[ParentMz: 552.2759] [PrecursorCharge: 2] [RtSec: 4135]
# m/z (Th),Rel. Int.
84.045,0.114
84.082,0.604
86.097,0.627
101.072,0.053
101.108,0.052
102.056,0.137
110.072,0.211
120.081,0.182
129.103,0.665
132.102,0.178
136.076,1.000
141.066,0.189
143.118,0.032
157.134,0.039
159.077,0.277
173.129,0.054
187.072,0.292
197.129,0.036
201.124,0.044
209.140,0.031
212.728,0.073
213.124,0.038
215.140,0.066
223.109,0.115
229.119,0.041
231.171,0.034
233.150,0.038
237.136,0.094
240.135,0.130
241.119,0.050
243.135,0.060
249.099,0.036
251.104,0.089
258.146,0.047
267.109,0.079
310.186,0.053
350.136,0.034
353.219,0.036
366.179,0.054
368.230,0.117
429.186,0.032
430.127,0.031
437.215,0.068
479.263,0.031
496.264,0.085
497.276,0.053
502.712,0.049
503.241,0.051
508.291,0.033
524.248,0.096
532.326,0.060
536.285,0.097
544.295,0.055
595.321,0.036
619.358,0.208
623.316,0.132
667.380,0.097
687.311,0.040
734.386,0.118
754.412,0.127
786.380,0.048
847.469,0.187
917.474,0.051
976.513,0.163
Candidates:
1. GEYSGIEHVI: confident
Modifications: none | Formula: C49H74N12O17 | Calculated mass: 1102.5295 Da | Mass error: +7.0 ppm | Bonds covered: 7 of 9 | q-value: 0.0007 | Protein match: Isocitrate dehydrogenase [NAD] subunit alpha, mitochondrial (IDH3A, P50213) | Taxon: Homo sapiens | Neutral mass: 1102.537 Da
Fragment matches: imm. E-H2O 84.045 | imm. L/I 86.097 | imm. E 102.056 | imm. H 110.072 | y(1) 132.102 | imm. Y 136.076 | a(2) 159.077 | b(2) 187.072 | y(2) 231.171 | b(3) 350.136 | EHV internal 366.179 | y(3) 368.230 | GIEH internal 437.215 | y(4)-H2O 479.263 | y(4) 497.276 | y(6) 667.380 | y(7) 754.412 | y(8) 917.474
Looks chimeric with: KELDSPFRL [z=2] - b(2) 258.146 | y(4) 532.326 | y(5) 619.358 | y(6) 734.386 | y(7) 847.469 | y(8) 976.513

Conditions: Taxonomy: Homo sapiens. Experimental condition: strain: HAP1; material: cultured cells; extract: HLA class I immunopeptides (W6/32 immunoprecipitation). The experiment did not involve protease digestion of the sample. Spectra were acquired by HCD fragmentation; the instrument was Q Exactive HF.